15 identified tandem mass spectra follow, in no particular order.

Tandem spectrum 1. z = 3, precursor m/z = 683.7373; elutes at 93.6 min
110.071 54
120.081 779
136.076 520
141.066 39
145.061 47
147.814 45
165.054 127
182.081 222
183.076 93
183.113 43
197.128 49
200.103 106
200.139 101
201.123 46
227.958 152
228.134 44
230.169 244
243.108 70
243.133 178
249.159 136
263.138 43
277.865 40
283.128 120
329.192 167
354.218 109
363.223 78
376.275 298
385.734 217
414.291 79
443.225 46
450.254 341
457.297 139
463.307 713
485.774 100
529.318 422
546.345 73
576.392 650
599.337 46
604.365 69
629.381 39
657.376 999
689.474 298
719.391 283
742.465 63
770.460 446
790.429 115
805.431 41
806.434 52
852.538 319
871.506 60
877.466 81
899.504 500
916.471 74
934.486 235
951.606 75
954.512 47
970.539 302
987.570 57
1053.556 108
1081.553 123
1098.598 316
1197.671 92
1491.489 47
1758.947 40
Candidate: [TMT6plex]-ALDQLEAQVYILSK[TMT6plex]
Probability: 0.99
Identified fragments:
y1: 376.28
y2: 463.31
y3: 576.39
y4: 689.47
y5: 852.54
y6: 951.61
b2: 414.29
b3: 529.32
b4: 657.38
b5: 770.46
b6: 899.50
b7: 970.54
b8: 1098.60
b9: 1197.67
a4: 629.38
a5: 742.47
a6: 871.51
LS-H2O internal: 183.11
AQ internal: 200.10
QV-CO internal: 200.14
LS internal: 201.12
QV internal: 228.13
LE internal: 243.13
VY internal: 263.14
imm Y: 136.08
whole tag: 230.17

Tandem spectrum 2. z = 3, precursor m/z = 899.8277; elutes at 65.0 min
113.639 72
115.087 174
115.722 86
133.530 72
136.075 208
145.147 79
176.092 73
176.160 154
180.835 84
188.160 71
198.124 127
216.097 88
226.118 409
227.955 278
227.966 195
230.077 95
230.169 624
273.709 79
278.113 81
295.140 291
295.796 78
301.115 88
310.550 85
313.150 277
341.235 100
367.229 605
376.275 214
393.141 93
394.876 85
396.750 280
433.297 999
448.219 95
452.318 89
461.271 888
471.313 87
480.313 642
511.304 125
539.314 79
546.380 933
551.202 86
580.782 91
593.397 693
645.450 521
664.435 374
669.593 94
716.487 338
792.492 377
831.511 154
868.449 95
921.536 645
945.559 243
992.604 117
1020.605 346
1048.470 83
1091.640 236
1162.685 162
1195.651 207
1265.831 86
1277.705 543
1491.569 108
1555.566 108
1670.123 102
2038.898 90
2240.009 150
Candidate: [TMT6plex]-HIIAQEVAADPQSYNDAVLGK[TMT6plex]
Probability: 0.99
Identified fragments:
y1: 376.28
y2: 433.30
y3: 546.38
y4: 645.45
y5: 716.49
y6: 831.51
y7: 945.56
y9: 1195.65
b1: 367.23
b2: 480.31
b3: 593.40
b4: 664.44
b5: 792.49
b5 2+: 396.75
b6: 921.54
b6 2+: 461.27
b7: 1020.61
b8: 1091.64
b9: 1162.69
b10: 1277.71
b14-NH3 2+: 868.45
a2: 452.32
a7: 992.60
PQ-CO internal: 198.12
QS internal: 216.10
PQ internal: 226.12
ND internal: 230.08
YN internal: 278.11
PQS-H2O internal: 295.14
NDA internal: 301.12
PQS internal: 313.15
YND internal: 393.14
imm Y: 136.08
whole tag: 230.17

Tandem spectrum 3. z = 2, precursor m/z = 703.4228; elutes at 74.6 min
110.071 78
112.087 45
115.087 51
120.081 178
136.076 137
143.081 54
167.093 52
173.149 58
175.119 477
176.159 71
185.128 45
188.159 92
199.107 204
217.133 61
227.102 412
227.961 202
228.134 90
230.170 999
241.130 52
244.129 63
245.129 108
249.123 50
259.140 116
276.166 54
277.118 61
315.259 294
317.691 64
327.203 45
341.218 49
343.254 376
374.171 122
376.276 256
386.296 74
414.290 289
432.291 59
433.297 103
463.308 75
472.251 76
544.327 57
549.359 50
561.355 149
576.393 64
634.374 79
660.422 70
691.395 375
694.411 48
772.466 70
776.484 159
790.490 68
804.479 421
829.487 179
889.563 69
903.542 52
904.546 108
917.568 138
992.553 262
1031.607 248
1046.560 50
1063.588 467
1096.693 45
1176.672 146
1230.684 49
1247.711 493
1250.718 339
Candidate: [TMT6plex]-LAYGGLLNVTR
Probability: 0.99
Identified fragments:
y1: 175.12
y2: 276.17
y7: 772.47
y8: 829.49
y9: 992.55
y10: 1063.59
b1: 343.25
b2: 414.29
b4: 634.37
b5: 691.40
b6: 804.48
b7: 917.57
b8: 1031.61
y2-NH3: 259.14
y4-NH3: 472.25
y10-NH3: 1046.56
a1: 315.26
a2: 386.30
a3: 549.36
a6: 776.48
p-H2O 2+: 694.41
LN internal: 228.13
LNV internal: 327.20
LLN internal: 341.22
imm R-NH3: 112.09
imm Y: 136.08
whole tag: 230.17

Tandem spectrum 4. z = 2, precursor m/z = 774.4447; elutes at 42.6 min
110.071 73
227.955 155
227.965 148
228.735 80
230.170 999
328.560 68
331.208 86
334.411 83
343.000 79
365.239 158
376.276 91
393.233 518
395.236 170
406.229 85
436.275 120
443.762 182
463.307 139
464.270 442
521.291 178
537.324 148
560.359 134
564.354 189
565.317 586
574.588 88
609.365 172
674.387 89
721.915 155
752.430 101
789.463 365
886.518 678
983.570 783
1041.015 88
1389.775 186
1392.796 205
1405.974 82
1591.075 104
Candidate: [TMT6plex]-YATPPPQTSK[TMT6plex]
Probability: 0.99
Identified fragments:
y1: 376.28
y2: 463.31
y3: 564.35
y5: 789.46
y5 2+: 395.24
y6: 886.52
y6 2+: 443.76
y7: 983.57
b1: 393.23
b2: 464.27
b3: 565.32
a1: 365.24
a2: 436.28
a3: 537.32
whole tag: 230.17

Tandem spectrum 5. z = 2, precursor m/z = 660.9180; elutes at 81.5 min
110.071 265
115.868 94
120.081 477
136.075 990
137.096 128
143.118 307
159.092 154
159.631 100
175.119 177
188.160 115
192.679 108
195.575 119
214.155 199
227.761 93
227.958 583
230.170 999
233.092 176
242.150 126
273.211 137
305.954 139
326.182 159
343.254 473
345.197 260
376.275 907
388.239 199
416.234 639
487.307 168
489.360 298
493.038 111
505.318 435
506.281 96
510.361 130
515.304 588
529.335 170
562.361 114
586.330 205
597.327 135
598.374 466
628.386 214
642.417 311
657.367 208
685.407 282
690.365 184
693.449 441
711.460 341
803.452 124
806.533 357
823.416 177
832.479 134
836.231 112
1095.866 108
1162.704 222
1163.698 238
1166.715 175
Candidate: [TMT6plex]-DAVLGFLK[TMT6plex]
Probability: 0.99
Identified fragments:
y1: 376.28
y2: 489.36
y4: 693.45
y5: 806.53
b1: 345.20
b2: 416.23
b3: 515.30
b4: 628.39
b5: 685.41
b6: 832.48
a2: 388.24
a3: 487.31
imm F: 120.08
whole tag: 230.17

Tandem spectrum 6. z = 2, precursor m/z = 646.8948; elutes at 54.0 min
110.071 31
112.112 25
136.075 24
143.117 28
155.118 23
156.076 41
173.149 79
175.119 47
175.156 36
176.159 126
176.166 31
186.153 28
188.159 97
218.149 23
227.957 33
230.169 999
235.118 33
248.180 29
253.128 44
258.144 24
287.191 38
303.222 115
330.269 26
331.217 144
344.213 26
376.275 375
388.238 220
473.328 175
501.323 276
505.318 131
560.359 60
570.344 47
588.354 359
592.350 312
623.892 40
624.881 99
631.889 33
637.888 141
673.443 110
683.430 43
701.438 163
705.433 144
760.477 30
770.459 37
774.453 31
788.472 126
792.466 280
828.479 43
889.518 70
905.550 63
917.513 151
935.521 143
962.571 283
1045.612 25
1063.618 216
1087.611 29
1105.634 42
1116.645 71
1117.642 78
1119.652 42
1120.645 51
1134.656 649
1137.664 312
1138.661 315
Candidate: [TMT6plex]-TGLSLSEK[TMT6plex]
Probability: 0.99
Identified fragments:
y1: 376.28
y2: 505.32
y3: 592.35
y4: 705.43
y5: 792.47
y6: 905.55
y7: 962.57
b1: 331.22
b2: 388.24
b3: 501.32
b4: 588.35
b5: 701.44
b6: 788.47
b7: 917.51
y4-H2O 2+: 344.21
y5-H2O: 774.45
b4-H2O: 570.34
b5-H2O: 683.43
b6-H2O: 770.46
a1: 303.22
a3: 473.33
a4: 560.36
a5: 673.44
a6: 760.48
a7: 889.52
p-H2O 2+: 637.89
GLS internal: 258.14
whole tag: 230.17

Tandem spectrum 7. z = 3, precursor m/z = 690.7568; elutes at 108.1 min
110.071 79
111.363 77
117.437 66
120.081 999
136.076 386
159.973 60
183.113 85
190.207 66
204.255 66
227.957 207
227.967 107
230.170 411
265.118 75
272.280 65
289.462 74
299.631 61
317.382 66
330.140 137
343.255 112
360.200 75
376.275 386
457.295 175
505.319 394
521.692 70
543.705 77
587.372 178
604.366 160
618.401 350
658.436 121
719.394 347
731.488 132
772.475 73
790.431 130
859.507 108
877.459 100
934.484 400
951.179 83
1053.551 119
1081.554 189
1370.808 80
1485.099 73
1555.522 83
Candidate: [TMT6plex]-TTLINSVLADLLPNK[TMT6plex]
Probability: 0.90
Identified fragments:
y1: 376.28
y3: 587.37
b4: 658.44
b5: 772.48
b6: 859.51
b11: 1370.81
whole tag: 230.17

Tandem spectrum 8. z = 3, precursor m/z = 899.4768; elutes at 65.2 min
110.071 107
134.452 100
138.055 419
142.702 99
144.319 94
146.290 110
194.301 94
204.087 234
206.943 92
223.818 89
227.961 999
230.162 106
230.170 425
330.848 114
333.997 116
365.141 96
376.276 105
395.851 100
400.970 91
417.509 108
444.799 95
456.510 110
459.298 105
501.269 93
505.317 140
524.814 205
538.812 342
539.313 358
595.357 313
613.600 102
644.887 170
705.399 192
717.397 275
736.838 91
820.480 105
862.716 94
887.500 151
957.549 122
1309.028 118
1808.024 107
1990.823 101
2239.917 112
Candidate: [TMT6plex]-K[TMT6plex]ETVC[Carbamidomethyl]IVLSDDTC[Carbamidomethyl]PDEK[TMT6plex]
Probability: 0.90
Identified fragments:
y1: 376.28
y2: 505.32
y4: 717.40
b5 2+: 538.81
b6 2+: 595.36
b7 2+: 644.89
whole tag: 230.17
b5 2+ M+1: 539.31

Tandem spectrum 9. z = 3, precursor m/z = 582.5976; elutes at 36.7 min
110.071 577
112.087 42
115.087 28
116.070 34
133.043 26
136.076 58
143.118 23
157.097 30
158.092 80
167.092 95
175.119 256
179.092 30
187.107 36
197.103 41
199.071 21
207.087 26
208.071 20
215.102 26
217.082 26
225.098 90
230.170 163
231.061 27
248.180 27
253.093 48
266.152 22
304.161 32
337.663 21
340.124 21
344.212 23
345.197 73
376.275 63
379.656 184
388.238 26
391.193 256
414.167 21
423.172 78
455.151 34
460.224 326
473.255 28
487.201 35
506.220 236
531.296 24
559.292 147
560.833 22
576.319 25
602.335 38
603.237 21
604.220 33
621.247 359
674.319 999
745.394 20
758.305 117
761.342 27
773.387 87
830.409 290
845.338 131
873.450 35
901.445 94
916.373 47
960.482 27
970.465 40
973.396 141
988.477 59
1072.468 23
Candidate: [TMT6plex]-DDVDVGASHDDSER
Probability: 0.99
Identified fragments:
y1: 175.12
y2: 304.16
y3: 391.19
y4: 506.22
y5: 621.25
y6: 758.31
y6 2+: 379.66
y7: 845.34
y7 2+: 423.17
y8: 916.37
y9: 973.40
y9 2+: 487.20
y10: 1072.47
b1: 345.20
b2: 460.22
b3: 559.29
b4: 674.32
b5: 773.39
b6: 830.41
b7: 901.45
b8: 988.48
y1-NH3: 158.09
y5-H2O: 603.24
y5-NH3: 604.22
y7-H2O 2+: 414.17
b8-H2O: 970.47
a3: 531.30
a5: 745.39
a7: 873.45
a8: 960.48
VG internal: 157.10
DV-CO internal: 187.11
SH-CO internal: 197.10
SE-H2O internal: 199.07
SH-H2O internal: 207.09
DV internal: 215.10
SE internal: 217.08
SH internal: 225.10
DD internal: 231.06
HD internal: 253.09
SHD internal: 340.12
SHDD internal: 455.15
imm H: 110.07
imm R-NH3: 112.09
whole tag: 230.17

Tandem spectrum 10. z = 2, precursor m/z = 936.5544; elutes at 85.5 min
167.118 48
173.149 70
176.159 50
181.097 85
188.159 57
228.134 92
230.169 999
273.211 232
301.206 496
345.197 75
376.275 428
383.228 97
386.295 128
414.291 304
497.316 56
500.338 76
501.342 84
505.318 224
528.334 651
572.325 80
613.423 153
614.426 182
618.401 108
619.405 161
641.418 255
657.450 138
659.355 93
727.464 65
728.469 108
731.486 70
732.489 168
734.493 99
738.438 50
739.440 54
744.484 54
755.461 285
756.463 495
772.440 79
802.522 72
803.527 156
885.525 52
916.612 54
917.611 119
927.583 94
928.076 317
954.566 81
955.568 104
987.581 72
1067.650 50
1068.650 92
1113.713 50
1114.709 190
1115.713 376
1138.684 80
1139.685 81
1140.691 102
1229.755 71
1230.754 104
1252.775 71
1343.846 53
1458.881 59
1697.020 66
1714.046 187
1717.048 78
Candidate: [TMT6plex]-DVQSILGWSPALK[TMT6plex]
Probability: 0.90
Identified fragments:
y1: 376.28
y4: 657.45
y5: 744.48
y7: 987.58
b1: 345.20
b3: 572.33
b4: 659.36
b5: 772.44
b6: 885.53
whole tag: 230.17

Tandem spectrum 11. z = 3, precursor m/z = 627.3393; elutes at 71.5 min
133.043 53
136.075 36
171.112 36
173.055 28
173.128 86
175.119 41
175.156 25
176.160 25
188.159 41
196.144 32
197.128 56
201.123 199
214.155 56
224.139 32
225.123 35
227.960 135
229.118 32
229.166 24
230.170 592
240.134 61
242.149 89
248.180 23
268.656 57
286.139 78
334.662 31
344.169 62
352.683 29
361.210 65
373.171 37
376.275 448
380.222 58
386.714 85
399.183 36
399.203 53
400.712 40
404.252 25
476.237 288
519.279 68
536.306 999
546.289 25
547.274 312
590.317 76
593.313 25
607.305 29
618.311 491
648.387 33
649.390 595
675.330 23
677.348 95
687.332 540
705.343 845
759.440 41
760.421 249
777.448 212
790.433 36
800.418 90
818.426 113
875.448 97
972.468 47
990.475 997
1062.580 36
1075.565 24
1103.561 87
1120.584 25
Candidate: [TMT6plex]-MDAASIGDLQLC[Carbamidomethyl]K[TMT6plex]
Probability: 0.99
Identified fragments:
y1: 376.28
y2: 536.31
y2 2+: 268.66
y3: 649.39
y4: 777.45
y7: 1062.58
b1: 361.21
b2: 476.24
b3: 547.27
b4: 618.31
b5: 705.34
b6: 818.43
b7: 875.45
b8: 990.48
b9: 1103.56
y4-H2O: 759.44
y4-NH3: 760.42
b5-H2O: 687.33
b6-H2O: 800.42
b8-H2O: 972.47
a3: 519.28
a4: 590.32
a5: 677.35
a6: 790.43
a9: 1075.57
IG internal: 171.11
GD internal: 173.06
SI-CO internal: 173.13
SI internal: 201.12
LQ-CO internal: 214.16
DL internal: 229.12
LQ internal: 242.15
IGD internal: 286.14
SIGD internal: 373.17
imm C(cam): 133.04
whole tag: 230.17

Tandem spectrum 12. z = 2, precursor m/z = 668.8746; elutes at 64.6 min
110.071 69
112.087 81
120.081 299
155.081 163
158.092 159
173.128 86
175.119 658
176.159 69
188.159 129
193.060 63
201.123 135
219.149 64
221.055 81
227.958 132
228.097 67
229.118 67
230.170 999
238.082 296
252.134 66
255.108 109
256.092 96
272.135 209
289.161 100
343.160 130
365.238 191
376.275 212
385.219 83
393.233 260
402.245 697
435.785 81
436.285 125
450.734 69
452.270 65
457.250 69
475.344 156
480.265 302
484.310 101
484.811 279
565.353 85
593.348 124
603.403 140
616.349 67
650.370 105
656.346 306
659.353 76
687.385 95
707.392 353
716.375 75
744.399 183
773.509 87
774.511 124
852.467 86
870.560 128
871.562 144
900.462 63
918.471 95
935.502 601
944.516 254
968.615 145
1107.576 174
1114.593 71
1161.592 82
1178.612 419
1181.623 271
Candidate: [TMT6plex]-YSIGGLDLNR
Probability: 0.99
Identified fragments:
y1: 175.12
y2: 289.16
y3: 402.25
y7: 744.40
y9: 944.52
b1: 393.23
b2: 480.27
b3: 593.35
b4: 650.37
b5: 707.39
b7: 935.50
y1-NH3: 158.09
y2-NH3: 272.14
y3-NH3: 385.22
a1: 365.24
a2: 452.27
a3: 565.35
DLN internal: 343.16
imm R-NH3: 112.09
whole tag: 230.17

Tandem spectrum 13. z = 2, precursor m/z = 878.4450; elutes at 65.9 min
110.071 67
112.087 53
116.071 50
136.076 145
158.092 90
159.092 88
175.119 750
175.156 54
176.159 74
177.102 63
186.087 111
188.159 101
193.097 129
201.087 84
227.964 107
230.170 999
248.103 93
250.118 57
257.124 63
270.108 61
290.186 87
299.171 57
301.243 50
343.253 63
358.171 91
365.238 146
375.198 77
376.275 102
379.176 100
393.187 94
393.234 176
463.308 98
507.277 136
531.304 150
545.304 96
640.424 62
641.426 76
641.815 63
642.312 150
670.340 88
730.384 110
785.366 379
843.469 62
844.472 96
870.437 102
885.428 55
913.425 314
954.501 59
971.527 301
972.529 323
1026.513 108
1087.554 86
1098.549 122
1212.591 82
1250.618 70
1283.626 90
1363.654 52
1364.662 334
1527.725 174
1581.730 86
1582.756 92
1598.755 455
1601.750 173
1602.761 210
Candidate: [TMT6plex]-YNYDQLANAVAER
Probability: 0.99
Identified fragments:
y1: 175.12
y3: 375.20
y5: 545.30
y7: 730.38
y8: 843.47
y9: 971.53
y12: 1363.65
b1: 393.23
b2: 507.28
b3: 670.34
b4: 785.37
b5: 913.43
b6: 1026.51
y1-NH3: 158.09
y3-NH3: 358.17
y9-NH3: 954.50
b10-NH3: 1364.66
a1: 365.24
a5: 885.43
AN internal: 186.09
AE internal: 201.09
ANA internal: 257.12
LAN internal: 299.17
imm R-NH3: 112.09
imm Y: 136.08
whole tag: 230.17
y9 M+1: 972.53

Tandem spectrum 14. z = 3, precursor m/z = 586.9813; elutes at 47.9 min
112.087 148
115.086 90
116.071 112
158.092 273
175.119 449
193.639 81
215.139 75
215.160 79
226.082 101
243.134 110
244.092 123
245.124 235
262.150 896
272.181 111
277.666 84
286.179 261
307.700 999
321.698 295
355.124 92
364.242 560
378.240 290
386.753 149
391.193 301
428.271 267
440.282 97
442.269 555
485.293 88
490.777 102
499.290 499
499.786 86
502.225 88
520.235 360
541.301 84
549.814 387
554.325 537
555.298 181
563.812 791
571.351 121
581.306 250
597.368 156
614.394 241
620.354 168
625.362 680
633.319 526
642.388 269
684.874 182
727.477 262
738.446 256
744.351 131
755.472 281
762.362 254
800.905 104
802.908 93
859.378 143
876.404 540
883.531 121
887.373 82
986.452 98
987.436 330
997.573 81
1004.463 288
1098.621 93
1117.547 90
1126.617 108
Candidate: [TMT6plex]-RANALQNELEESR
Probability: 0.99
Identified fragments:
y1: 175.12
y2: 262.15
y3: 391.19
y4: 520.24
y5: 633.32
y6: 762.36
y7: 876.40
y8: 1004.46
y9: 1117.55
b1 2+: 193.64
b3: 571.35
b3 2+: 286.18
b4: 642.39
b4 2+: 321.70
b5: 755.47
b5 2+: 378.24
b6: 883.53
b6 2+: 442.27
b7: 997.57
b7 2+: 499.29
b8: 1126.62
b8 2+: 563.81
b9 2+: 620.35
b10 2+: 684.87
y1-NH3: 158.09
y2-NH3: 245.12
y4-H2O: 502.23
y6-H2O: 744.35
y7-NH3: 859.38
y8-H2O: 986.45
y8-NH3: 987.44
b2-NH3: 440.28
b3-NH3: 554.33
b3-NH3 2+: 277.67
b4-NH3: 625.36
b5-NH3: 738.45
b7-NH3 2+: 490.78
b8-NH3 2+: 555.30
a4: 614.39
a5: 727.48
a8: 1098.62
p-NH3 3+: 581.31
EL-CO internal: 215.14
NE-H2O internal: 226.08
EL internal: 243.13
NE internal: 244.09
imm R-NH3: 112.09

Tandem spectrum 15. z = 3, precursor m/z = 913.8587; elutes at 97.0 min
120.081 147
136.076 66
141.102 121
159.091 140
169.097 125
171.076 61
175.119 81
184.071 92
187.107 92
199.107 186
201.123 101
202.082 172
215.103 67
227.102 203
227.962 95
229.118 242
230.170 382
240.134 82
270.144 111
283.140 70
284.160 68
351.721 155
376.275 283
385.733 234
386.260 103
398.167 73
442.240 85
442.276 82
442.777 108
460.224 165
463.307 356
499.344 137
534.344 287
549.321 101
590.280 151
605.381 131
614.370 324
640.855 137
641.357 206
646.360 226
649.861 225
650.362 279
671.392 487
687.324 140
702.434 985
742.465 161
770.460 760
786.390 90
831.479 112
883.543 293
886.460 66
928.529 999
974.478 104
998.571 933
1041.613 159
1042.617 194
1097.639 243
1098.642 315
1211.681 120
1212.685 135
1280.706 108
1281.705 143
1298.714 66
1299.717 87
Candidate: [TMT6plex]-GVLDGVLDVNSLTSVIPEPAASK[TMT6plex]
Probability: 0.99
Identified fragments:
y1: 376.28
y2: 463.31
y3: 534.34
y4: 605.38
y5: 702.43
y5 2+: 351.72
y6: 831.48
y7: 928.53
y8: 1041.61
b2: 386.26
b3: 499.34
b4: 614.37
b5: 671.39
b6: 770.46
b7: 883.54
b8: 998.57
b9: 1097.64
b10: 1211.68
b11: 1298.71
b11-H2O: 1280.71
a6: 742.47
PA-CO internal: 141.10
PA internal: 169.10
NS-H2O internal: 184.07
SV internal: 187.11
PE-CO internal: 199.11
SL internal: 201.12
NS internal: 202.08
DV internal: 215.10
PE internal: 227.10
LD internal: 229.12
PAA internal: 240.13
whole tag: 230.17
y8 M+1: 1042.62
b9 M+1: 1098.64
b10 M+1: 1212.69
b11-H2O M+1: 1281.71
b11 M+1: 1299.72

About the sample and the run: The sample was prepared from Drosophila melanogaster. Peptides were produced with trypsin as the protease. Fragmentation: HCD; instrument: Orbitrap Fusion.